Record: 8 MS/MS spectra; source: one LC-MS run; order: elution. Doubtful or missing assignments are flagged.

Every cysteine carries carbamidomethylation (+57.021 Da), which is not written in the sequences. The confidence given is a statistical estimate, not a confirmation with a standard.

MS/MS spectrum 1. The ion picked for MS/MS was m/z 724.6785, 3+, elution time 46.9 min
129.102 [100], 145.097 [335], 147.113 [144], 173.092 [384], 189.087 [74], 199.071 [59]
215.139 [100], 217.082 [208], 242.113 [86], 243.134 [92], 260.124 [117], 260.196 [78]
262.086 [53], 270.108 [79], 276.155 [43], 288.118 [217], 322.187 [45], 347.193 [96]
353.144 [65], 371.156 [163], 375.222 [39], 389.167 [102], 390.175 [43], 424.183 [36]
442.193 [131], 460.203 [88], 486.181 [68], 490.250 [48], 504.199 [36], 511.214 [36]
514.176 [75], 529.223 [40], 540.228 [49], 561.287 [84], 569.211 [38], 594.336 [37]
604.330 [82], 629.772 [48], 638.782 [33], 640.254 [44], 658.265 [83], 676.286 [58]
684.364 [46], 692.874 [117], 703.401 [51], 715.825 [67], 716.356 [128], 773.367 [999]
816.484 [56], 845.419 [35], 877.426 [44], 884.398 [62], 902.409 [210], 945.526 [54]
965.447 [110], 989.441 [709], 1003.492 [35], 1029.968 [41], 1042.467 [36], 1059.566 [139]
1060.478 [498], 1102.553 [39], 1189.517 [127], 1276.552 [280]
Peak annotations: 147.113 [y1 +K]; 877.426 [y8]; 965.447 [y17²⁺]; 1029.968 [y18²⁺ +E]; 243.134 [b2 +IE]; 129.102 [y1-H2O]; 773.367 [y7-NH3]; 215.139 [a2]
Top candidate: IESINKFDSTCSAEEEGKK (low)
Apparently also in the isolation window: TASEASEPDADDIK/2 at m/z 724.82, with 173.092 [b2]; 260.124 [b3]; 260.196 [y2]; 375.222 [y3]; 389.167 [b4]; 460.203 [b5]; 490.250 [y4]; 561.287 [y5]; 902.409 [y8]; 989.441 [y9]; 1060.478 [y10]; 1189.517 [y11]; 1276.552 [y12]

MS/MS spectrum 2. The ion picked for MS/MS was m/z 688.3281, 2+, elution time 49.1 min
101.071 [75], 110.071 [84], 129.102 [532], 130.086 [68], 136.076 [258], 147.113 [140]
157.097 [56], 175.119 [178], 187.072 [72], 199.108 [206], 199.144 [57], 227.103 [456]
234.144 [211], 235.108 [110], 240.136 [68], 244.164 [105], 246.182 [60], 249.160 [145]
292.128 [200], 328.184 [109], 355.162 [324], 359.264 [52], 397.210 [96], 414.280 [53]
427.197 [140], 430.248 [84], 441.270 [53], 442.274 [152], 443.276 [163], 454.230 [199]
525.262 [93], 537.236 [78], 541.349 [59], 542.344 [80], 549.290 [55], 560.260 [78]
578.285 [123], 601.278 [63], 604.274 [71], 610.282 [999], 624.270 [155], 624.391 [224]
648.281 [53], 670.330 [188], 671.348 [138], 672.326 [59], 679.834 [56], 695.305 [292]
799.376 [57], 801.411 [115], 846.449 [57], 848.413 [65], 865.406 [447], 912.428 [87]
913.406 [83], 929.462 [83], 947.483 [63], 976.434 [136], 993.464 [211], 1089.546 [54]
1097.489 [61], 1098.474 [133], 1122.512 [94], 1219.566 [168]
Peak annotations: 147.113 [y1 +K]; 537.236 [y4 +DQM[Oxidation]]; 624.270 [y5 +S]; 695.305 [y6 +A]; 865.406 [y8 +GL]; 993.464 [y9 +Q]; 1122.512 [y10 +E]; 1219.566 [y11 +P]; 610.282 [y11²⁺]; 157.097 [b2 +GV]; 130.086 [y1-NH3]; 801.411 [y8-CH4SO]; 976.434 [y9-NH3]; 578.285 [y11-CH4SO²⁺]; 601.278 [y11-H2O²⁺]; 129.102 [a2]; 355.162 [PEQ internal]; 454.230 [VPEQ internal]; 101.071 [imm. Q]
Top candidate: GVPEQGLASDQM[Oxidation]K (high)
Mass error: -2.4 ppm

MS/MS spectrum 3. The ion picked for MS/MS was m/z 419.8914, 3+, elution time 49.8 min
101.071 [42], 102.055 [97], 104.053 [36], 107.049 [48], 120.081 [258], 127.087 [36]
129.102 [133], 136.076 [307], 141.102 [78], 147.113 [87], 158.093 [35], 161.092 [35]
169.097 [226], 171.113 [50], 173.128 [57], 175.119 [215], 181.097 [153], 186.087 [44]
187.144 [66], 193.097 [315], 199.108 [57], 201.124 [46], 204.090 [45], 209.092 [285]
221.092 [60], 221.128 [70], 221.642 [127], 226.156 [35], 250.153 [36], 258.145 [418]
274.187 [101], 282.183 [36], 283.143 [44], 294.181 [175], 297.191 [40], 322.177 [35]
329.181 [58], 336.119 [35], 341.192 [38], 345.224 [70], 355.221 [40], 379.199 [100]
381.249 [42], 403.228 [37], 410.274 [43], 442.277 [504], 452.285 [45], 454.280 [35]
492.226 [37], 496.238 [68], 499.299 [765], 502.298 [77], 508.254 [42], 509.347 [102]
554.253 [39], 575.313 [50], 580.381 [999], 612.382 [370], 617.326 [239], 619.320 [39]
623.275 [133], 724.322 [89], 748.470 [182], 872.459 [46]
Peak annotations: 147.113 [y1 +K]; 341.192 [y3 +HG]; 454.280 [y4 +L]; 872.459 [y8]; 201.124 [b2 +VT]; 258.145 [b3 +G]; 129.102 [y1-H2O]; 173.128 [a2]; 101.071 [imm. Q]; 120.081 [imm. F]
Top candidate: VTGQDGFVLHGK (fairly high)
Mass error: +0.8 ppm
Apparently also in the isolation window: KPAIVAPAA/2 at m/z 419.26, with 161.092 [y2]; 226.156 [b2]; 297.191 [b3]; 329.181 [y4]; 410.274 [b4]; 509.347 [b5]; 580.381 [b6]; 748.470 [b8]

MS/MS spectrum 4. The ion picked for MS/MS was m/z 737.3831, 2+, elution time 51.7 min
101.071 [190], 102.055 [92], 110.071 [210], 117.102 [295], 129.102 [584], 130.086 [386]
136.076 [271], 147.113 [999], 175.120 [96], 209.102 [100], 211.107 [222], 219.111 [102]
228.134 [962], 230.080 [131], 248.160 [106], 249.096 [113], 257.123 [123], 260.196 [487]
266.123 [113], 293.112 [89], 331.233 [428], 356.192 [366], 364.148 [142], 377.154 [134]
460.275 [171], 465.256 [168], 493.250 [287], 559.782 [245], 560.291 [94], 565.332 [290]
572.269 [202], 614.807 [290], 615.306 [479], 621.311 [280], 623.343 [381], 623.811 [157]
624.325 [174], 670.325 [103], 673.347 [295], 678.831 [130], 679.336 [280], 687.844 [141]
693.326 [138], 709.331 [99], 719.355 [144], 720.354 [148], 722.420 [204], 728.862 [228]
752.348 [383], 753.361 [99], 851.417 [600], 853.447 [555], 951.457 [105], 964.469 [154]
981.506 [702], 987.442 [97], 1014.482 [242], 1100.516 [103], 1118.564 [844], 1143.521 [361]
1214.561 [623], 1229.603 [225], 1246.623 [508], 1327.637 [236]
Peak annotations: 147.113 [y1 +K]; 260.196 [y2 +L]; 331.233 [y3 +A]; 460.275 [y4 +E]; 623.343 [y5 +Y]; 853.447 [y7 +MV]; 981.506 [y8 +Q]; 1118.564 [y9 +H]; 559.782 [y9²⁺]; 1246.623 [y10 +Q]; 623.811 [y10²⁺]; 687.844 [y11²⁺ +Q]; 228.134 [b2 +VQ]; 356.192 [b3 +Q]; 493.250 [b4 +H]; 621.311 [b5 +Q]; 752.348 [b6 +M]; 851.417 [b7 +V]; 1014.482 [b8 +Y]; 1143.521 [b9 +E]; 572.269 [b9²⁺]; 1214.561 [b10 +A]; 1327.637 [b11 +L]; 129.102 [y1-H2O]; 130.086 [y1-NH3]; 1229.603 [y10-NH3]; 614.807 [y10-H2O²⁺]; 615.306 [y10-NH3²⁺]; 679.336 [y11-NH3²⁺]; 211.107 [b2-NH3]; 465.256 [a4]; 728.862 [parent-NH3²⁺]; 257.123 [QQ internal]; 266.123 [QH internal]; 293.112 [YE internal]; 364.148 [YEA internal]; 101.071 [imm. Q]; 102.055 [imm. E]; 110.071 [imm. H]; 136.076 [imm. Y]
Top candidate: VQQHQMVYEALK (high)
Mass error: +4.8 ppm

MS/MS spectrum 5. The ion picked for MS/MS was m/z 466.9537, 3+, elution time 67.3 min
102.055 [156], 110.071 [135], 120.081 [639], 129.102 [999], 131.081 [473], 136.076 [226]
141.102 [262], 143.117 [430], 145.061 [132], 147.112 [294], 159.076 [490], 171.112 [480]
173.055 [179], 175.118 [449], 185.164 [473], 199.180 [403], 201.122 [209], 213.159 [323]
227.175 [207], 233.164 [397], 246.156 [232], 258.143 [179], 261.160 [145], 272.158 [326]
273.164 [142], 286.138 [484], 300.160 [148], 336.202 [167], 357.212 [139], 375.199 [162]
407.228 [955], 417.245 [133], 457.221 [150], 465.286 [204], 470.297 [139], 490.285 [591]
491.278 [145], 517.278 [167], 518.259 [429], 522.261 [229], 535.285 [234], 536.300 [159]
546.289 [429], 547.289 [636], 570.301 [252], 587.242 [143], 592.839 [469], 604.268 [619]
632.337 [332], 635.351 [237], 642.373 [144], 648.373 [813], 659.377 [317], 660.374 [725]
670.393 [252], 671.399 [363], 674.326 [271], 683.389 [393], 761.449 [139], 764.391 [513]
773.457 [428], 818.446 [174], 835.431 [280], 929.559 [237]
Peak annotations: 175.118 [y1 +R]; 490.285 [y4 +PAF]; 929.559 [y8]; 465.286 [y8²⁺]; 357.212 [b3 +LDK]; 470.297 [b4 +I]; 201.122 [a2]; 120.081 [imm. F]
Top candidate: LDKIPTLKPAFR (fairly high)
Mass error: -0.1 ppm
Apparently also in the isolation window: DGLIQPYK/2 at m/z 467.26, with 147.112 [y1]; 173.055 [b2]; 286.138 [b3]; 407.228 [y3]; 535.285 [y4]; 648.373 [y5]

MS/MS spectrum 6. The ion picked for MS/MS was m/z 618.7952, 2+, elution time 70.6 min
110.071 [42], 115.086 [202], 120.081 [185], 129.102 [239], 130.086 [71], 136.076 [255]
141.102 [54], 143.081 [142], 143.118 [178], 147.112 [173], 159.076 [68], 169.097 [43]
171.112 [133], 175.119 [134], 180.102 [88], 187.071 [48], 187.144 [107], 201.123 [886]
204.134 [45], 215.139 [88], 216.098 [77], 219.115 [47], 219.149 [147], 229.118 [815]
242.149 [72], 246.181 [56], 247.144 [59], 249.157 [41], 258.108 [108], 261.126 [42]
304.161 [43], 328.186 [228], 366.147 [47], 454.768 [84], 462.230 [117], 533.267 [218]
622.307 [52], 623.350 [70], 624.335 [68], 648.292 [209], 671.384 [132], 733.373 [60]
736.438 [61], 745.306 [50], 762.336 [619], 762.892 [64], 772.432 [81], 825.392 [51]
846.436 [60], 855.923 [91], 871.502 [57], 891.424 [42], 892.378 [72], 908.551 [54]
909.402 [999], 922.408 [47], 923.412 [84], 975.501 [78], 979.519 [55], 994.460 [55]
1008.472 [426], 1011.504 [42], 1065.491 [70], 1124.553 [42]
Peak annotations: 175.119 [y1 +R]; 304.161 [y2 +E]; 462.230 [y4 +SA]; 533.267 [y5 +A]; 648.292 [y6 +D]; 762.336 [y7 +N]; 909.402 [y8 +F]; 1008.472 [y9 +V]; 229.118 [b2 +DI]; 328.186 [b3 +V]; 745.306 [y7-NH3]; 892.378 [y8-NH3]; 201.123 [a2]; 159.076 [AS internal]; 187.071 [DA internal]; 219.149 [VF-CO internal]; 247.144 [VF internal]; 120.081 [imm. F]
Top candidate: DIVFNDASAER (high)
Mass error: -1.9 ppm

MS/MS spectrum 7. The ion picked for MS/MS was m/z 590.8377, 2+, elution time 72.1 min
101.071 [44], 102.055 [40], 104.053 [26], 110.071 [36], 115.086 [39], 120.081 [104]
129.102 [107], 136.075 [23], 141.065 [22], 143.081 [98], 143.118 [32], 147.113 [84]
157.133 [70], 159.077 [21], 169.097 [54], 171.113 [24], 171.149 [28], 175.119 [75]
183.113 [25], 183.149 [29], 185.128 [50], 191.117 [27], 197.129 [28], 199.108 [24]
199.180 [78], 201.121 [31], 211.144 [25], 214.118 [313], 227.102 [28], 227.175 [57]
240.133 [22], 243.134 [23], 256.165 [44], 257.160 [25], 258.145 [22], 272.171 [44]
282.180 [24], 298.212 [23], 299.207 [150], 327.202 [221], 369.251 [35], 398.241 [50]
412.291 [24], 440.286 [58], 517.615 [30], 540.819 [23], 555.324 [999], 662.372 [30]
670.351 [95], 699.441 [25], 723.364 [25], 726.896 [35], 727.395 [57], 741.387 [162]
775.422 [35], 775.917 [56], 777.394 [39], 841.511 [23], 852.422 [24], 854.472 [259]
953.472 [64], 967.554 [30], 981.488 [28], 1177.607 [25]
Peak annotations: 175.119 [y1 +R]; 555.324 [y5]; 670.351 [y6 +D]; 741.387 [y7 +A]; 854.472 [y8 +L]; 967.554 [y9 +I]; 143.081 [b2 +AA]; 214.118 [b3 +A]; 327.202 [b4 +I]; 440.286 [b5 +L]; 257.160 [y2-NH3]; 115.086 [a2]; 299.207 [a4]; 412.291 [a5]; 157.133 [AI-CO internal]; 185.128 [AI internal]; 199.180 [IL-CO internal]; 227.175 [IL internal]; 256.165 [AAI internal]; 298.212 [AIL internal]; 369.251 [AAIL internal]
Top candidate: AAAILADPPSVR (high)
Mass error: -0.3 ppm

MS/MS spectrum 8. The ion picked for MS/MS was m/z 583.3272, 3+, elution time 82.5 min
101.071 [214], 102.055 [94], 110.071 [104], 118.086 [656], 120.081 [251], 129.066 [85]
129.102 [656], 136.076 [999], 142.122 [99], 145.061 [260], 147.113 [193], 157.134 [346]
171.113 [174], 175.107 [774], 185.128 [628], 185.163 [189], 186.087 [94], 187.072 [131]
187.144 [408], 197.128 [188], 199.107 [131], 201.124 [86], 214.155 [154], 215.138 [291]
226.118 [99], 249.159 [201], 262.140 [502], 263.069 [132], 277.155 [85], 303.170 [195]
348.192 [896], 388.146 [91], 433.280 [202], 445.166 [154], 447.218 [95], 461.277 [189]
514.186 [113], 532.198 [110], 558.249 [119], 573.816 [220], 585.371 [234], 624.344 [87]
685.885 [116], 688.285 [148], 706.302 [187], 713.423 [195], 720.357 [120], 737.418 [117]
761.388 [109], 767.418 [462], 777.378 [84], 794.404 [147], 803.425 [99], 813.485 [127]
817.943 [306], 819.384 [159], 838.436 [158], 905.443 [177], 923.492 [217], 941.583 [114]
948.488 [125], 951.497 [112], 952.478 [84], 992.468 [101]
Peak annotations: 585.371 [y5]; 813.485 [y7 +EV]; 941.583 [y8 +K]; 685.885 [y13²⁺]; 767.418 [y14²⁺ +Y]; 817.943 [y15²⁺ +T]; 215.138 [b2 +IT]; 197.128 [b2-H2O]; 187.144 [a2]; 102.055 [imm. E]; 136.076 [imm. Y]
Top candidate: ITYGDGTVKEVPLLSR (fairly high)
Mass error: +4.7 ppm
Apparently also in the isolation window: IAYIGSDGQSGV/2 at m/z 583.79, with 118.086 [y1]; 175.107 [y2]; 185.128 [b2]; 262.140 [y3]; 348.192 [b3]; 447.218 [y5]; 461.277 [b4]; 706.302 [y8]; 720.357 [b7]; 777.378 [b8]; 819.384 [y9]; 905.443 [b9]; 992.468 [b10]

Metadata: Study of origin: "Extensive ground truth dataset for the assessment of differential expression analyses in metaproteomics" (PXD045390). The sample was digested using trypsin. Instrument: Orbitrap Exploris 480, HCD.